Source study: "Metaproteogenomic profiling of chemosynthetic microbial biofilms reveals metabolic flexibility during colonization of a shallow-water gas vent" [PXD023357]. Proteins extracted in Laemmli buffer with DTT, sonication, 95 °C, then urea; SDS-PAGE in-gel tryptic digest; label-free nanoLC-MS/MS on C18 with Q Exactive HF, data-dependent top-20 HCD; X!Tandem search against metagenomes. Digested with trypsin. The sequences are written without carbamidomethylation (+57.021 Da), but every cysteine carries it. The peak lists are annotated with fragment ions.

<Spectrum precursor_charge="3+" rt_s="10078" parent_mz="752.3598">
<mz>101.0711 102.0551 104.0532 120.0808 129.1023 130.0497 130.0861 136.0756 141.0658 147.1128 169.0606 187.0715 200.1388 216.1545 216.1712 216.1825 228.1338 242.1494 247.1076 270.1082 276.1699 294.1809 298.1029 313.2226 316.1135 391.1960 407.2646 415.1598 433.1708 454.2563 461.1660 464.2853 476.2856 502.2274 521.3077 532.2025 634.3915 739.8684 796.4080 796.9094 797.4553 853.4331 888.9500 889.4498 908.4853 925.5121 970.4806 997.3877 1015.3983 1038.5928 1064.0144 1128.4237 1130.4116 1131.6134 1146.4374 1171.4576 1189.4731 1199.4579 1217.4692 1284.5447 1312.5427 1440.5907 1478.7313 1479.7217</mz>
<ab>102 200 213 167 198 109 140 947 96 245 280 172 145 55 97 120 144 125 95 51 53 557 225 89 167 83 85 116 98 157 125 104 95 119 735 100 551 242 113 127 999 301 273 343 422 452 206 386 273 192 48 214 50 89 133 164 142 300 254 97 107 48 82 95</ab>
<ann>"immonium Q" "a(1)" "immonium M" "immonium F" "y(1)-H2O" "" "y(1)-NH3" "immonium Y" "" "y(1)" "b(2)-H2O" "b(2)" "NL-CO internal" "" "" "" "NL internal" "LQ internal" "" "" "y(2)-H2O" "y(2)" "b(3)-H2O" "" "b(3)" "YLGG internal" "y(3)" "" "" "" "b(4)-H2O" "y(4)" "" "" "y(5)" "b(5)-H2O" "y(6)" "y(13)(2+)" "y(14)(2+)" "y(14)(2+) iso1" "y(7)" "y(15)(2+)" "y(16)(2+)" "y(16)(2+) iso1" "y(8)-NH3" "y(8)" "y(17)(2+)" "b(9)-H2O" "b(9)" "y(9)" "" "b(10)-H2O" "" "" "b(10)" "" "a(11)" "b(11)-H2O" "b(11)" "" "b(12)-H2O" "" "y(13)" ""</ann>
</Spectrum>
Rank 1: EGEYANLSEMALQYLGGIFK, carrying a sodium ion in place of a proton (+21.982 Da) at an undetermined site
Chance of being right: 90%
Neutral mass: 2254.058 Da